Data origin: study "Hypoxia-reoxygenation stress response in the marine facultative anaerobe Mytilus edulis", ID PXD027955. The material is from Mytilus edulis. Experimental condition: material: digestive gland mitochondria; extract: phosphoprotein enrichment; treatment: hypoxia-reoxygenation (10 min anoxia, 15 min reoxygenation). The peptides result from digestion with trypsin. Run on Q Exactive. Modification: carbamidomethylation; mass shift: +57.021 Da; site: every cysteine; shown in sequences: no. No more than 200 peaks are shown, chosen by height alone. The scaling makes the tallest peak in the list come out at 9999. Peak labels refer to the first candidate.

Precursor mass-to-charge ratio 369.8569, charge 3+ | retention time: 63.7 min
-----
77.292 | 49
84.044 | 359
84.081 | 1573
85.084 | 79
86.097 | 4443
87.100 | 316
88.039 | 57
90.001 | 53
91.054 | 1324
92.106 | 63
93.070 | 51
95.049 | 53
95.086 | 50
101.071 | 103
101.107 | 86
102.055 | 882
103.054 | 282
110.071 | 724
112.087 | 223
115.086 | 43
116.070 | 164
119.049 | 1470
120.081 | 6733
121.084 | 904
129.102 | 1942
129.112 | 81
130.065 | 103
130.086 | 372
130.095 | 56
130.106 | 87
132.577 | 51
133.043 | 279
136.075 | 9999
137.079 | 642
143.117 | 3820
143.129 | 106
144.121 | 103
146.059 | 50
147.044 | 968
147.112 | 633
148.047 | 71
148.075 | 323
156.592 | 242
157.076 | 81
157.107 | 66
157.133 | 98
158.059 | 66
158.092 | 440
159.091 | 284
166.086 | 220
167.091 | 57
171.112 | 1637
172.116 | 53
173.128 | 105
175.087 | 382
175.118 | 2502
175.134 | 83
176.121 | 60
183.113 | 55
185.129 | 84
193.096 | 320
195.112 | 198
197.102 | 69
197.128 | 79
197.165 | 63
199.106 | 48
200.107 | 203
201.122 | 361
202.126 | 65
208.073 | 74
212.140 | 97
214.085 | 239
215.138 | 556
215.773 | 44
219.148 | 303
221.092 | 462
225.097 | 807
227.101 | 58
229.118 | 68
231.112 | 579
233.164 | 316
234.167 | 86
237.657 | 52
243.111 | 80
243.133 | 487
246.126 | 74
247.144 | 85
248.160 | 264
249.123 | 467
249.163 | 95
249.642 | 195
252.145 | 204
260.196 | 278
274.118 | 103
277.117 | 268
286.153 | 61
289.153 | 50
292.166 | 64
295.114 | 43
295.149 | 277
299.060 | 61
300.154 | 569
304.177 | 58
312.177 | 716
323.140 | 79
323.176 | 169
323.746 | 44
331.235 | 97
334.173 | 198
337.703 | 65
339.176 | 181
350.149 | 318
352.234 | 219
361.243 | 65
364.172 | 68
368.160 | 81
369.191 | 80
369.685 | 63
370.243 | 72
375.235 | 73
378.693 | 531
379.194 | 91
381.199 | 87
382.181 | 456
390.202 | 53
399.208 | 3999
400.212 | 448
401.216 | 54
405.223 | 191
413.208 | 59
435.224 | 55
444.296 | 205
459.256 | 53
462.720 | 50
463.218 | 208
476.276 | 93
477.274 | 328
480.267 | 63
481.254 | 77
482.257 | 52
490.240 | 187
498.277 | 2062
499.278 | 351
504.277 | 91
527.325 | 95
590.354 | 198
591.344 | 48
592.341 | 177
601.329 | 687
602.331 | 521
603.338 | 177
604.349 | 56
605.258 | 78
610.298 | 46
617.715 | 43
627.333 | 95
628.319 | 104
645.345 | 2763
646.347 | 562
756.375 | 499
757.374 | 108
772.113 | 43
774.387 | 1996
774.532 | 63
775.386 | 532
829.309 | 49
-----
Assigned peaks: imm Y (136.075) | imm F (120.081) | imm L/I (86.097) | y3 (399.208) | internal-GL-CO (143.117) | y5 (645.345) | y1 (175.118) | y4 (498.277) | y6 (774.387) | internal-GL (171.112) | imm F 13C (121.084) | imm E (102.055) | internal-SH (225.097) | imm H (110.071) | y2 (312.177) | imm Y 13C (137.079) | internal-GLE (300.154) | y5 13C (646.347) | internal-LE-CO (215.138) | y6 13C (775.386) | y6-H2O++ (378.693) | y6-H2O (756.375) | internal-LE (243.133) | internal-EF-CO (249.123) | b2 (221.092) | y3-NH3 (382.181) | y3 13C (400.212) | y1-NH3 (158.092) | imm E-H2O (84.044) | y4 13C (499.278) | a2 (193.096) | imm L/I 13C (87.100) | internal-FV-CO (219.148) | y2-NH3 (295.149) | internal-EF (277.117) | y2++ (156.592) | imm R-NH3 (112.087) | b4 (463.218) | y3++ (200.107) | b3 (334.173) | y4++ (249.642) | y5++ (323.176) | y6-H2O 13C (757.374) | y5-NH3 (628.319) | internal-GL-CO 13C (144.121) | y5-H2O (627.333) | y6-H2O++ 13C (379.194) | y3-H2O (381.199) | internal-FV (247.144) | imm R (129.112) | y4-NH3 (481.254) | internal-SH-CO (197.102) | y1-H2O (157.107) | y4-H2O (480.267) | y1 13C (176.121) | a4 (435.224) | y3 13C2 (401.216) | internal-LEF (390.202) | internal-GL 13C (172.116) | y4-NH3 13C (482.257)
Candidates:
1. YGLEFVSHR (99%)
Modifications: none
Molecular formula: C51H74N14O14
Matched intensity: 73%
Backbone bonds with an ion: 7 of 8
Protein: Transglutaminase-like domain-containing protein (MEDL_2369, A0A8S3PUC9)
Position in protein: 847-855
Measured neutral mass: 1106.549 Da
Order taken from the database: Y1-G2